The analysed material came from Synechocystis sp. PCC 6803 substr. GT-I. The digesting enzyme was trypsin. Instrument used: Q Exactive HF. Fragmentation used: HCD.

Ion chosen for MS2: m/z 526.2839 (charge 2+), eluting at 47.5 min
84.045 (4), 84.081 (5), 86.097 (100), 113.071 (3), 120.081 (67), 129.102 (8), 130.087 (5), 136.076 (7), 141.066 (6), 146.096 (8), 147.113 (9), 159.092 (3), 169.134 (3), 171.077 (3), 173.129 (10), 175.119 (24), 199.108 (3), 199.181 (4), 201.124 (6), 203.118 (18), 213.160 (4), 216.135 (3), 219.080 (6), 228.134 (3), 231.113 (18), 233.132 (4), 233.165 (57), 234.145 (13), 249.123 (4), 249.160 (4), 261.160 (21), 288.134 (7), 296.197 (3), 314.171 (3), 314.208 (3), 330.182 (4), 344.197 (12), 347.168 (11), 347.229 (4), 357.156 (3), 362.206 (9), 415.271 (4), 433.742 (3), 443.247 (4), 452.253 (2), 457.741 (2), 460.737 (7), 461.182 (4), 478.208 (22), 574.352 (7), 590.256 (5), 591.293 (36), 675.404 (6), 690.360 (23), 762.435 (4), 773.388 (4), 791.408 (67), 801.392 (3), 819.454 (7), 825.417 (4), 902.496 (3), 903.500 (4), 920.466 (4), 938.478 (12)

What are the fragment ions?
175.119 = y1 +R, 347.168 = y3 +GD, 478.208 = y4 +M, 591.293 = y5 +L, 690.360 = y6 +V, 791.408 = y7 +T, 938.478 = y8 +F, 261.160 = b2 +IF, 362.206 = b3 +T, 461.182 = y4-NH3, 920.466 = y8-H2O, 460.737 = y8-H2O^2, 344.197 = b3-H2O, 233.165 = a2, 173.129 = internal TV-CO, 201.124 = internal TV, 213.160 = internal VL, 231.113 = internal FT-H2O, 249.123 = internal FT, 296.197 = internal TVL-H2O, 314.208 = internal TVL, 86.097 = immonium L/I, 120.081 = immonium F

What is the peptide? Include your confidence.
IFTVLMGDR
Posterior probability: 99%

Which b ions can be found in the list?
b2 and b3.

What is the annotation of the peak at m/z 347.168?
The annotation at m/z 347.168 is y3, which stands for the last 3 residues (GDR), charge 1+.

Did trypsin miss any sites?
There are none.